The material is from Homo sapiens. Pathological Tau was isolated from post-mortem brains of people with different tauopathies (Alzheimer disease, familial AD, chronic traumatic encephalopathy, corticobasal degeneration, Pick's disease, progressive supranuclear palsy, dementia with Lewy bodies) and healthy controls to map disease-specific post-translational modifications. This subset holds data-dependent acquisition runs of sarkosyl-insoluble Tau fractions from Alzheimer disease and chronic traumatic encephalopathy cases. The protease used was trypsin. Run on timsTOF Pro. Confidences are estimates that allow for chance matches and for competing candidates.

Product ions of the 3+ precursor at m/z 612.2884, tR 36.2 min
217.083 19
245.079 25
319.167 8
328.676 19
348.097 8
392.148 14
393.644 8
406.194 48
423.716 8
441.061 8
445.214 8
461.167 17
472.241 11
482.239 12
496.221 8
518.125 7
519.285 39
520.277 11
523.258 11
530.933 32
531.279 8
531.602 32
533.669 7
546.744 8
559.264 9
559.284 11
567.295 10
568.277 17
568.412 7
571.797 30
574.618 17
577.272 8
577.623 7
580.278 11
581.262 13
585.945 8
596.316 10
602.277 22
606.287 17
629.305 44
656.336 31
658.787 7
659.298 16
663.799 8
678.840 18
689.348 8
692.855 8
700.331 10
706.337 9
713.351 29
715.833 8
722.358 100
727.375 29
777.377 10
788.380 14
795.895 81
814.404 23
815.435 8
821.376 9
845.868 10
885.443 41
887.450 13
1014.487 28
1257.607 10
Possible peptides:
* DEFSVDKEASAHISGDK | confident, 99%
Mass error: +2.9 ppm; Cleavages seen: 13 of 16; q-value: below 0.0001; Species: Homo sapiens; Observed mass: 1833.843 Da
Assigned peaks: 217.083 a2+, 245.079 b2+, 319.167 y3+, 328.676 y6++, 392.148 b3+, 406.194 y4+, 461.167 b4-H2O+, 472.241 VDKE internal, 519.285 y5+, 530.933 y15+++, 571.797 y11++, 581.262 b11-H2O++, 606.287 precursor-H2O+++, 629.305 y12++, 656.336 y6+, 658.787 b12++, 678.840 y13++, 706.337 b13-H2O++, 713.351 y14-H2O++, 722.358 y14++, 727.375 y7+, 795.895 y15++, 814.404 y8+, 821.376 b7+, 885.443 y9+, 1014.487 y10+, 1257.607 y12+